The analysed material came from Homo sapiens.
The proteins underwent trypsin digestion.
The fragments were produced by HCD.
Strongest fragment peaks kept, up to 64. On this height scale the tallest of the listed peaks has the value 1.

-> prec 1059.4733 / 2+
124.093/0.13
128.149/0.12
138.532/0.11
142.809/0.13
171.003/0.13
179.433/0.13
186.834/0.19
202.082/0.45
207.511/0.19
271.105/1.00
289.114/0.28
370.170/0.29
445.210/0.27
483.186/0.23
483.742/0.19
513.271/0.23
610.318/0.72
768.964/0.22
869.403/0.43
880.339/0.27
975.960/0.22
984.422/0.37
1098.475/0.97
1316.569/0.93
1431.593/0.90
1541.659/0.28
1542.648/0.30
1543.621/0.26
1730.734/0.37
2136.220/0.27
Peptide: SNSVGIQDAFNDGSDSTFQK via the M+1 peak
Posterior probability: 85%
Mods: none
Molecular formula: C88H133N25O36
Theoretical neutral mass: 2115.9345 Da
Cleavages seen: 9 of 19
From protein: AT-rich interactive domain-containing protein 1A (ARID1A, O14497)
Species: Homo sapiens
Neutral mass: 2116.932 Da (M+1 peak)
Peak assignments: b2 202.082, b3-H2O 271.105, b3 289.114, b4-H2O 370.170, b5 445.210, y5 610.318, y8 869.403, y9 984.422, y10 1098.475, y12 1316.569, y13 1431.593, y14-H2O 1541.659, y14-NH3 1542.648